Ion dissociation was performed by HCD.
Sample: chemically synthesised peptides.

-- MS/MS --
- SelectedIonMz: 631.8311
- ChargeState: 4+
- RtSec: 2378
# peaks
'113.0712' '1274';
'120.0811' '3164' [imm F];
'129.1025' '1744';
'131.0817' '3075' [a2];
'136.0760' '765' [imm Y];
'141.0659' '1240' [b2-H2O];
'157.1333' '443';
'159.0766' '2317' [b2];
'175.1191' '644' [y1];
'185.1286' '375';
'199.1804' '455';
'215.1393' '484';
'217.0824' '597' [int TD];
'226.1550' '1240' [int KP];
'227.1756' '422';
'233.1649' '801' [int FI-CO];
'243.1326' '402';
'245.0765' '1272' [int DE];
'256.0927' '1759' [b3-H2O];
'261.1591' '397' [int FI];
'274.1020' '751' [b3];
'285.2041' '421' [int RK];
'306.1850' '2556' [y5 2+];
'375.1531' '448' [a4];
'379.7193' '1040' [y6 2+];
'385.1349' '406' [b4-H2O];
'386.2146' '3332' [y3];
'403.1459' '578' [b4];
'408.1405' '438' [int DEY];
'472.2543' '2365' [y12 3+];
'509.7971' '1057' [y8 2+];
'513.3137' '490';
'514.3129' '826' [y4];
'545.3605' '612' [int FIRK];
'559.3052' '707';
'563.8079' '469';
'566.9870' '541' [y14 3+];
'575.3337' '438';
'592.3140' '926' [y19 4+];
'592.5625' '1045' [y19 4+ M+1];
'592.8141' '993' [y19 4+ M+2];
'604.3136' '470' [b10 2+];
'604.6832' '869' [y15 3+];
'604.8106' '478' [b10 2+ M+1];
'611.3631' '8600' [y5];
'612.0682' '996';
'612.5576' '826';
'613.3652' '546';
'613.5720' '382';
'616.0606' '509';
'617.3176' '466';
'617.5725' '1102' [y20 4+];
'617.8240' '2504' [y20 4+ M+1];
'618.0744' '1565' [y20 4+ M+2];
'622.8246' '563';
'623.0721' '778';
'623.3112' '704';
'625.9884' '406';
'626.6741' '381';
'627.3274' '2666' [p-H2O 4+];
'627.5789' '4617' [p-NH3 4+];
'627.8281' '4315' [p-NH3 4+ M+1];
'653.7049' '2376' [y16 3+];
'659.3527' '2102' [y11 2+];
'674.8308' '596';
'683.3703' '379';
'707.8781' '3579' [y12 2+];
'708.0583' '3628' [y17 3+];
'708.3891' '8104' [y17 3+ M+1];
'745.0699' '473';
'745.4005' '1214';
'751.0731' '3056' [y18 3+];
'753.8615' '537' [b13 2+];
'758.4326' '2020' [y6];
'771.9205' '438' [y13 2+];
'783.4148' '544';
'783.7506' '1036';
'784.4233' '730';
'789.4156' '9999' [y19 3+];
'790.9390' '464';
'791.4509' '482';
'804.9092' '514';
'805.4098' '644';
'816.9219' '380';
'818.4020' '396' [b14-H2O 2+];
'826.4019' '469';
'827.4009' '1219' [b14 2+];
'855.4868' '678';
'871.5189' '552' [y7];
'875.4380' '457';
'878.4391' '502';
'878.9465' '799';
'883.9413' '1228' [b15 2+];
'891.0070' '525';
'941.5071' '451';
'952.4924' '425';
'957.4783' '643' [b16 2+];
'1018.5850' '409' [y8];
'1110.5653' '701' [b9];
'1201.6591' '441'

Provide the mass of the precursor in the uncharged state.
In daltons, 2523.295, from (m/z − 1.00728) × 4.

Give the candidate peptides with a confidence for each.
GTDEYFIRKPPSDFLFPKPNR (confidence 99%)